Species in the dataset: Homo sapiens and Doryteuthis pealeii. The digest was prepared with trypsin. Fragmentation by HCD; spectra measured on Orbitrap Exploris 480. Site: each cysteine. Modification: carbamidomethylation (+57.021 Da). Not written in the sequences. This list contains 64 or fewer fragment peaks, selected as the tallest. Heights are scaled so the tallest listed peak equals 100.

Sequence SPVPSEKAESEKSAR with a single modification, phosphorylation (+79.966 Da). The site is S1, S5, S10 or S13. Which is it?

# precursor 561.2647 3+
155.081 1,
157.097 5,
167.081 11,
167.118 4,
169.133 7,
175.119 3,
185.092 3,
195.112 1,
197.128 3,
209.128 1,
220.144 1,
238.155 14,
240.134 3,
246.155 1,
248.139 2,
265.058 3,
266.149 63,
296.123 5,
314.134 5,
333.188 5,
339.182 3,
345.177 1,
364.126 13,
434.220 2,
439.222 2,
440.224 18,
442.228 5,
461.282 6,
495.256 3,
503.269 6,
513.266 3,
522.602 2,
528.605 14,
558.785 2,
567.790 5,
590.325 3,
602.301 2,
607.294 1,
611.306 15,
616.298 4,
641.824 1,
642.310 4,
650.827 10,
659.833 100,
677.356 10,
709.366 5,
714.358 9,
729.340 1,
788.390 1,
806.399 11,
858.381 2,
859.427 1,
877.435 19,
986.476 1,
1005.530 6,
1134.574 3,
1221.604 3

S1 accounts for b3 at 364.126, y11^2 at 611.306 and y12^2 at 659.833, which S5 cannot do. When tested against y11^2 at 611.306, y12^2 at 659.833 and y8 at 877.435, the placement at S1 holds and the placement at S10 does not. S1 fits y11^2 at 611.306, y12^2 at 659.833 and y8 at 877.435; the alternative, S13, fails to. It is on S1, making the peptide S[+79.9663]PVPSEKAESEKSAR.

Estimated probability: 0.99
Marked peaks: 157.097 internal PS-28 | 167.081 b2-98 | 169.133 internal PV-28 | 175.119 y1 | 185.092 internal PS | 197.128 internal PV | 246.155 y2 | 265.058 b2 | 266.149 b3-98 | 296.123 internal PSE-18 | 314.134 internal PSE | 333.188 y3 | 339.182 y6^2 | 345.177 internal SEK | 364.126 b3 | 439.222 y8^2 | 440.224 y12^3 | 442.228 internal PSEK | 461.282 y4 | 503.269 y9^2 | 513.266 internal PSEKA | 528.605 parent-98^3 | 558.785 y10-18^2 | 567.790 y10^2 | 590.325 y5 | 602.301 y11-18^2 | 611.306 y11^2 | 642.310 internal PSEKAE | 650.827 y12-18^2 | 659.833 y12^2 | 677.356 y6 | 709.366 y13^2 | 788.390 y7-18 | 806.399 y7 | 858.381 b8-18 | 859.427 y8-18 | 877.435 y8 | 1005.530 y9 | 1134.574 y10 | 1221.604 y11